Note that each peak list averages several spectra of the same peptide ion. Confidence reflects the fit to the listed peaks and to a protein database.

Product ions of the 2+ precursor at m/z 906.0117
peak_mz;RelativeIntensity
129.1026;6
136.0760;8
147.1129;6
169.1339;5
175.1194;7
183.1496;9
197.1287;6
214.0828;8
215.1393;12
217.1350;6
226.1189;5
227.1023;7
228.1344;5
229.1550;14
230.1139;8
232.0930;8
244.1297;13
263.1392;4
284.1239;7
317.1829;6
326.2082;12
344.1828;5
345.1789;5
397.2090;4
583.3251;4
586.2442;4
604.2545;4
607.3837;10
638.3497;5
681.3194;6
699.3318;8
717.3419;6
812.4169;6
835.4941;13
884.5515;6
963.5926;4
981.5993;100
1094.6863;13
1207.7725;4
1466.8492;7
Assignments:
129.1026 → y1-H2O+
147.1129 → y1+
214.0828 → b3-H2O+
228.1344 → GLG internal
232.0930 → b3+
244.1297 → y2-H2O+
317.1829 → a4+
345.1789 → b4+
586.2442 → b7-H2O+
604.2545 → b7+
607.3837 → PPLSLV internal
699.3318 → b8-H2O+
717.3419 → b8+
812.4169 → b9-H2O+
884.5515 → y8+
963.5926 → y9-H2O+
981.5993 → y9+
1094.6863 → y10+
1207.7725 → y11+
1466.8492 → y14+
Putative peptide: SSGLGSDLLPPLSLVLDK (highly likely, 90%)
Mods: none
Chemical formula: C81H139N19O27
Monoisotopic mass: 1810.0088 Da
Stretches of unproven order: S1-G3, G5-D7, P11-D17

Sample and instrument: Derived from Escherichia coli. Fragmentation = HCD.